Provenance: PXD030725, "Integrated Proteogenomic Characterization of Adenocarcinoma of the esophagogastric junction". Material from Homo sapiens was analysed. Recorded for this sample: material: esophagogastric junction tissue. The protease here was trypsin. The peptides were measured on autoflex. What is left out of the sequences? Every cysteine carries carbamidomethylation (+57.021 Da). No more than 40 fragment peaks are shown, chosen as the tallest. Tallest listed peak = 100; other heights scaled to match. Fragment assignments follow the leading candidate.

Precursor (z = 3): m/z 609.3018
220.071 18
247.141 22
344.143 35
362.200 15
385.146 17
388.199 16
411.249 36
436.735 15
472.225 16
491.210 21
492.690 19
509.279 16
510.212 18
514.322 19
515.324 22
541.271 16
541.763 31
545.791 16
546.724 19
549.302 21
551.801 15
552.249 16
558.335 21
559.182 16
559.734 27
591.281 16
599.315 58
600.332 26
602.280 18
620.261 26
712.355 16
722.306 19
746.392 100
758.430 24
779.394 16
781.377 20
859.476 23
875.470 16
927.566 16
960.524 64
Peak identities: 411.25 (y3) | 599.32 (y5) | 746.39 (y6) | 859.48 (y7) | 960.52 (y8) | 247.14 (b2) | 781.38 (y13-H2O(2+)) | 344.14 (int(DDL)) | 491.21 (int(DDLF))
Likeliest peptide: FVDDLFETLFSTVHR
Confidence: 90%
Runners-up: none in contention
Modifications: none; Chemical formula: C85H124N20O25; Calculated mass: 1824.9046 Da; Cleavages seen: 6 of 14; From protein: Plexin-A2 (PLXNA2, O75051); Species: Homo sapiens